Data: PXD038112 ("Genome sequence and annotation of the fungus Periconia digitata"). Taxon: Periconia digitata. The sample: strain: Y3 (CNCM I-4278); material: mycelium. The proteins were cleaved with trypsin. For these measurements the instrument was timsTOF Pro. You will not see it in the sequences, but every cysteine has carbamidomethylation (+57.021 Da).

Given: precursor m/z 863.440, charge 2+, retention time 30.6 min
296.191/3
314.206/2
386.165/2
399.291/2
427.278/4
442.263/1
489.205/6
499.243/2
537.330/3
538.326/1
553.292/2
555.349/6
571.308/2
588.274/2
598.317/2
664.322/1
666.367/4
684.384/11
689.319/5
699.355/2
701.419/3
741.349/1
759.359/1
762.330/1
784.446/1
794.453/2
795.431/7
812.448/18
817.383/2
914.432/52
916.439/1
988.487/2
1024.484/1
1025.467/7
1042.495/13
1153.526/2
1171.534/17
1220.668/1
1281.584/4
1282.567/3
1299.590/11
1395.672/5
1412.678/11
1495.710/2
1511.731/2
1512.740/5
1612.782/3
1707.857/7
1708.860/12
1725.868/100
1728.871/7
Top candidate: LTVLQEQPQTVDFAH
How sure: near certain, 99%
Elemental formula: C77H120N20O25 | Calculated mass: 1724.8733 Da | Intensity explained: 82% | Cleavages seen: 11 of 14 | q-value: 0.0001 | Peptide ends: one end was not made by the enzyme | Order not fixed by the main ion series: D12-H15
Peak labels:
prec	1725.868
y8	914.432
b7	812.448
y10	1171.534
y9	1042.495
y11	1299.590
b6	684.384
y12	1412.678
y9-NH3	1025.467
b7-NH3	795.431
b5	555.349
y4	489.205
y6	689.319
y12-NH3	1395.672
y11-H2O	1281.584
b5-H2O	537.330
b3-H2O	296.191
y14	1612.782
y11-NH3	1282.567
y13	1511.731
y5	588.274
y10-H2O	1153.526
y7	817.383
int. QEQ	386.165
b3	314.206
b7-H2O	794.453
y9-H2O	1024.484
b11-NH3	1220.668
b5-NH3	538.326
int. TVLQ	442.263